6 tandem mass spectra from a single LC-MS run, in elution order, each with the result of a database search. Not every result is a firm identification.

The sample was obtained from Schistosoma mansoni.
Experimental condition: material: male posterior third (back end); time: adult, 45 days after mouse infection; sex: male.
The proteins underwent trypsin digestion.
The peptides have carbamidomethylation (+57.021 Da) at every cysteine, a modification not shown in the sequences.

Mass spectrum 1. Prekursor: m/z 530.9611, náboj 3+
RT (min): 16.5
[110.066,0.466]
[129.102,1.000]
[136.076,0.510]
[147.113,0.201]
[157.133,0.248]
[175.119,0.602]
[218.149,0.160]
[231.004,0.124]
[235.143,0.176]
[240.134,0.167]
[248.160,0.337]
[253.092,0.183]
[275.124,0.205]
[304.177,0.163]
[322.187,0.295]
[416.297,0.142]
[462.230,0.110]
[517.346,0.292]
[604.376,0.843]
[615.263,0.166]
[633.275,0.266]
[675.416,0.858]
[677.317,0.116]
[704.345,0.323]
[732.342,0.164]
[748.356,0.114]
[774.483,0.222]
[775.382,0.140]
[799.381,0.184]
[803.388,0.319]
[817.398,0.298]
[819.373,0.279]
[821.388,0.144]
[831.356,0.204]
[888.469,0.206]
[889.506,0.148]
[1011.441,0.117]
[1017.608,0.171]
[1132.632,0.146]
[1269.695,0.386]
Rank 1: ALHHDKDVASTLKR [99%]
Modifications: none
Formula: C68H115N23O21
Precursor error: -1.5 ppm
Bonds covered: 10 of 13
Residues the ladder does not order: A1-H3, L12-K13
Peak assignments:
[110.066,0.466] <unassigned>
[129.102,1.000] <unassigned>
[136.076,0.510] <unassigned>
[147.113,0.201] <unassigned>
[157.133,0.248] <a_2>
[175.119,0.602] <y_1>
[218.149,0.160] <unassigned>
[231.004,0.124] <unassigned>
[235.143,0.176] <unassigned>
[240.134,0.167] <unassigned>
[248.160,0.337] <unassigned>
[253.092,0.183] <internal-HD>
[275.124,0.205] <internal-HH>
[304.177,0.163] <b_3-H2O>
[322.187,0.295] <b_3>
[416.297,0.142] <y_3>
[462.230,0.110] <unassigned>
[517.346,0.292] <y_4>
[604.376,0.843] <y_5>
[615.263,0.166] <unassigned>
[633.275,0.266] <unassigned>
[675.416,0.858] <y_6>
[677.317,0.116] <unassigned>
[704.345,0.323] <unassigned>
[732.342,0.164] <unassigned>
[748.356,0.114] <unassigned>
[774.483,0.222] <y_7>
[775.382,0.140] <unassigned>
[799.381,0.184] <b_7-H2O>
[803.388,0.319] <unassigned>
[817.398,0.298] <b_7>
[819.373,0.279] <unassigned>
[821.388,0.144] <unassigned>
[831.356,0.204] <unassigned>
[888.469,0.206] <unassigned>
[889.506,0.148] <y_8>
[1011.441,0.117] <unassigned>
[1017.608,0.171] <y_9>
[1132.632,0.146] <y_10>
[1269.695,0.386] <y_11>

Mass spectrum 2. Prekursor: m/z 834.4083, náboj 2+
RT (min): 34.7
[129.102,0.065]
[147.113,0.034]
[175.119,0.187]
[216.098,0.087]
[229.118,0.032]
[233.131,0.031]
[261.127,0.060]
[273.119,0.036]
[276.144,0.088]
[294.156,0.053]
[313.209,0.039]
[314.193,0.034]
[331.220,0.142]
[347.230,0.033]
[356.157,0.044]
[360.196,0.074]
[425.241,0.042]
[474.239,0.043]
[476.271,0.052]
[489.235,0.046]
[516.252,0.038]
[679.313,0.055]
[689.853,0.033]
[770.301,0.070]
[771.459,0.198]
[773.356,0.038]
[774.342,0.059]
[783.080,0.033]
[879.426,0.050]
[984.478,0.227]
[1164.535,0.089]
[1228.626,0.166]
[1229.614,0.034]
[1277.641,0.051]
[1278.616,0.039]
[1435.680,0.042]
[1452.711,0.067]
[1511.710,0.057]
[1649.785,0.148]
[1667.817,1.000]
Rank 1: SQGTLGNNSIYSDRR [90%]
Modifications: none
Formula: C67H110N24O26
Precursor error: -0.2 ppm
Bonds covered: 4 of 14
Residues the ladder does not order: S1-Q2, T4-D13
Peak assignments:
[129.102,0.065] <unassigned>
[147.113,0.034] <unassigned>
[175.119,0.187] <y_1>
[216.098,0.087] <b_2>
[229.118,0.032] <unassigned>
[233.131,0.031] <unassigned>
[261.127,0.060] <unassigned>
[273.119,0.036] <b_3>
[276.144,0.088] <unassigned>
[294.156,0.053] <unassigned>
[313.209,0.039] <y_2-H2O>
[314.193,0.034] <y_2-NH3>
[331.220,0.142] <y_2>
[347.230,0.033] <unassigned>
[356.157,0.044] <b_4-H2O>
[360.196,0.074] <unassigned>
[425.241,0.042] <unassigned>
[474.239,0.043] <unassigned>
[476.271,0.052] <unassigned>
[489.235,0.046] <unassigned>
[516.252,0.038] <y_4-NH3>
[679.313,0.055] <y_5-NH3>
[689.853,0.033] <unassigned>
[770.301,0.070] <unassigned>
[771.459,0.198] <unassigned>
[773.356,0.038] <unassigned>
[774.342,0.059] <unassigned>
[783.080,0.033] <unassigned>
[879.426,0.050] <y_7-NH3>
[984.478,0.227] <unassigned>
[1164.535,0.089] <y_10-NH3>
[1228.626,0.166] <unassigned>
[1229.614,0.034] <unassigned>
[1277.641,0.051] <unassigned>
[1278.616,0.039] <unassigned>
[1435.680,0.042] <y_13-NH3>
[1452.711,0.067] <y_13>
[1511.710,0.057] <unassigned>
[1649.785,0.148] <unassigned>
[1667.817,1.000] <prec>

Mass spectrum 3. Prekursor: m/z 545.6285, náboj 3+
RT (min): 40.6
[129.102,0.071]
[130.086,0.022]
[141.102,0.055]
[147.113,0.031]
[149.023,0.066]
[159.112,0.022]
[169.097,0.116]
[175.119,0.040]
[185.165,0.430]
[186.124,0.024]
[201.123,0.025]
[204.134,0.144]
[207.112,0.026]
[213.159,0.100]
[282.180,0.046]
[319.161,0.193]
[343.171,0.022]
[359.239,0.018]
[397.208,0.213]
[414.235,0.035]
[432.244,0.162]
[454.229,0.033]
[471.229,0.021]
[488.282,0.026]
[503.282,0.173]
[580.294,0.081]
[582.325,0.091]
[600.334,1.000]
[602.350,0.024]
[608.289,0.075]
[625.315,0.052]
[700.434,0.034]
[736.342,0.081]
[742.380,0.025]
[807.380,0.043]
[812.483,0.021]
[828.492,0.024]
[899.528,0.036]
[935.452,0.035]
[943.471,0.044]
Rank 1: ARDQHQAQVIEALR [90%]
Modifications: none
Formula: C68H115N25O22
Precursor error: -0.7 ppm
Bonds covered: 9 of 13
Residues the ladder does not order: A1-D3, V9-I10, A12-L13
Peak assignments:
[129.102,0.071] <unassigned>
[130.086,0.022] <unassigned>
[141.102,0.055] <unassigned>
[147.113,0.031] <unassigned>
[149.023,0.066] <unassigned>
[159.112,0.022] <unassigned>
[169.097,0.116] <unassigned>
[175.119,0.040] <y_1>
[185.165,0.430] <unassigned>
[186.124,0.024] <unassigned>
[201.123,0.025] <unassigned>
[204.134,0.144] <unassigned>
[207.112,0.026] <unassigned>
[213.159,0.100] <unassigned>
[282.180,0.046] <unassigned>
[319.161,0.193] <unassigned>
[343.171,0.022] <b_3>
[359.239,0.018] <y_3>
[397.208,0.213] <unassigned>
[414.235,0.035] <unassigned>
[432.244,0.162] <unassigned>
[454.229,0.033] <unassigned>
[471.229,0.021] <b_4>
[488.282,0.026] <y_4>
[503.282,0.173] <unassigned>
[580.294,0.081] <a_5>
[582.325,0.091] <unassigned>
[600.334,1.000] <unassigned>
[602.350,0.024] <unassigned>
[608.289,0.075] <b_5>
[625.315,0.052] <unassigned>
[700.434,0.034] <y_6>
[736.342,0.081] <b_6>
[742.380,0.025] <unassigned>
[807.380,0.043] <b_7>
[812.483,0.021] <unassigned>
[828.492,0.024] <y_7>
[899.528,0.036] <y_8>
[935.452,0.035] <b_8>
[943.471,0.044] <unassigned>

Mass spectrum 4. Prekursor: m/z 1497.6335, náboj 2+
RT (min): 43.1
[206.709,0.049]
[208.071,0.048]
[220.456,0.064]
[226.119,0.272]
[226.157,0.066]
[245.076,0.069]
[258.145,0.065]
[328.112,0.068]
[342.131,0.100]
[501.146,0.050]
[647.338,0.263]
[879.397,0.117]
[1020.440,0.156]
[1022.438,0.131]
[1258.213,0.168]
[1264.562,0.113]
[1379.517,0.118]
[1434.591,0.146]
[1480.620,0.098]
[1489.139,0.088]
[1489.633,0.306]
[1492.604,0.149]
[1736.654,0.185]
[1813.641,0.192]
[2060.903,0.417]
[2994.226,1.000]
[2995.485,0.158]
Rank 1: ETEESDDKPKVEDLDEDEEDENKEK [60%]
Peak assignments:
[206.709,0.049] <unassigned>
[208.071,0.048] <unassigned>
[220.456,0.064] <unassigned>
[226.119,0.272] <unassigned>
[226.157,0.066] <unassigned>
[245.076,0.069] <unassigned>
[258.145,0.065] <y_2-H2O>
[328.112,0.068] <unassigned>
[342.131,0.100] <b_3-H2O>
[501.146,0.050] <unassigned>
[647.338,0.263] <y_5>
[879.397,0.117] <unassigned>
[1020.440,0.156] <y_8>
[1022.438,0.131] <y_17-NH3++>
[1258.213,0.168] <unassigned>
[1264.562,0.113] <unassigned>
[1379.517,0.118] <y_11>
[1434.591,0.146] <unassigned>
[1480.620,0.098] <unassigned>
[1489.139,0.088] <prec-NH3++>
[1489.633,0.306] <unassigned>
[1492.604,0.149] <y_12>
[1736.654,0.185] <y_14>
[1813.641,0.192] <unassigned>
[2060.903,0.417] <y_17>
[2994.226,1.000] <unassigned>
[2995.485,0.158] <unassigned>

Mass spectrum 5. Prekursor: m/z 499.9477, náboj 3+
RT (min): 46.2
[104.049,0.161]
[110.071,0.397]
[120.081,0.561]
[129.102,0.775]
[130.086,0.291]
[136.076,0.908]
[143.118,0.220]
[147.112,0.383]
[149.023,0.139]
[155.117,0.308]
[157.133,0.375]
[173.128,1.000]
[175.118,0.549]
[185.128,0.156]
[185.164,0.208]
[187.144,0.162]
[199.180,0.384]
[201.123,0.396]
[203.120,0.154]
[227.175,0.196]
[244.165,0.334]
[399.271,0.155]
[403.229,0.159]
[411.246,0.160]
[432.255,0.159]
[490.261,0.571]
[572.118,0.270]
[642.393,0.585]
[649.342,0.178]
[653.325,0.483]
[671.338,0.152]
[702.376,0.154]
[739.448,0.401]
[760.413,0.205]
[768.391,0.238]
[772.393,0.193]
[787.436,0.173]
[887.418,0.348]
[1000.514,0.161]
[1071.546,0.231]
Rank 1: SILIAIDGSEHSKK [90%]
Modifications: none
Formula: C65H112N18O22
Precursor error: +0.9 ppm
Bonds covered: 6 of 13
Residues the ladder does not order: S1-I2, G8-K13
Peak assignments:
[104.049,0.161] <unassigned>
[110.071,0.397] <immonium H>
[120.081,0.561] <unassigned>
[129.102,0.775] <y_1-H2O>
[130.086,0.291] <y_1-NH3>
[136.076,0.908] <unassigned>
[143.118,0.220] <unassigned>
[147.112,0.383] <y_1>
[149.023,0.139] <unassigned>
[155.117,0.308] <unassigned>
[157.133,0.375] <unassigned>
[173.128,1.000] <a_2>
[175.118,0.549] <unassigned>
[185.128,0.156] <unassigned>
[185.164,0.208] <unassigned>
[187.144,0.162] <unassigned>
[199.180,0.384] <unassigned>
[201.123,0.396] <b_2>
[203.120,0.154] <unassigned>
[227.175,0.196] <unassigned>
[244.165,0.334] <unassigned>
[399.271,0.155] <unassigned>
[403.229,0.159] <unassigned>
[411.246,0.160] <unassigned>
[432.255,0.159] <unassigned>
[490.261,0.571] <unassigned>
[572.118,0.270] <unassigned>
[642.393,0.585] <unassigned>
[649.342,0.178] <unassigned>
[653.325,0.483] <unassigned>
[671.338,0.152] <unassigned>
[702.376,0.154] <unassigned>
[739.448,0.401] <unassigned>
[760.413,0.205] <unassigned>
[768.391,0.238] <unassigned>
[772.393,0.193] <y_7>
[787.436,0.173] <unassigned>
[887.418,0.348] <y_8>
[1000.514,0.161] <y_9>
[1071.546,0.231] <y_10>

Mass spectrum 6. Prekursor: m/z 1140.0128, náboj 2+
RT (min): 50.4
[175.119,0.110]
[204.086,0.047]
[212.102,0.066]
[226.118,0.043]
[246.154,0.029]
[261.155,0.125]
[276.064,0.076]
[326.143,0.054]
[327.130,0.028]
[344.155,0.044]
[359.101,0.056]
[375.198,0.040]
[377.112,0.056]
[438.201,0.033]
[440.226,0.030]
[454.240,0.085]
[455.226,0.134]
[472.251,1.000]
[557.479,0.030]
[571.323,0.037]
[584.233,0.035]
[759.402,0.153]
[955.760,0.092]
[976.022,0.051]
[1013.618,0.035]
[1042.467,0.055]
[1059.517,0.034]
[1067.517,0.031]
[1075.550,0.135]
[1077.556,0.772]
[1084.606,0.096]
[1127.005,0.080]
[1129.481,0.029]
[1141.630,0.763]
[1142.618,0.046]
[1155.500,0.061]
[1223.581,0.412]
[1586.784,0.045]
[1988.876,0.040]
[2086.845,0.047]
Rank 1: CDTTSGAGAVSGQDNVSTVPNNK [90%]
Modifications: only the fixed ones
Formula: C89H147N29O39S
Precursor error: -0.9 ppm
Bonds covered: 8 of 22
Residues the ladder does not order: C1-D2, T4-A7, G8-V16, S17-T18, N22-K23
Peak assignments:
[175.119,0.110] <unassigned>
[204.086,0.047] <unassigned>
[212.102,0.066] <unassigned>
[226.118,0.043] <unassigned>
[246.154,0.029] <unassigned>
[261.155,0.125] <y_2>
[276.064,0.076] <b_2>
[326.143,0.054] <internal-PNN>
[327.130,0.028] <unassigned>
[344.155,0.044] <unassigned>
[359.101,0.056] <b_3-H2O>
[375.198,0.040] <y_3>
[377.112,0.056] <b_3>
[438.201,0.033] <unassigned>
[440.226,0.030] <unassigned>
[454.240,0.085] <y_4-H2O>
[455.226,0.134] <y_4-NH3>
[472.251,1.000] <y_4>
[557.479,0.030] <unassigned>
[571.323,0.037] <y_5>
[584.233,0.035] <unassigned>
[759.402,0.153] <y_7>
[955.760,0.092] <unassigned>
[976.022,0.051] <unassigned>
[1013.618,0.035] <unassigned>
[1042.467,0.055] <unassigned>
[1059.517,0.034] <unassigned>
[1067.517,0.031] <unassigned>
[1075.550,0.135] <unassigned>
[1077.556,0.772] <unassigned>
[1084.606,0.096] <unassigned>
[1127.005,0.080] <unassigned>
[1129.481,0.029] <unassigned>
[1141.630,0.763] <unassigned>
[1142.618,0.046] <unassigned>
[1155.500,0.061] <unassigned>
[1223.581,0.412] <unassigned>
[1586.784,0.045] <y_16>
[1988.876,0.040] <unassigned>
[2086.845,0.047] <unassigned>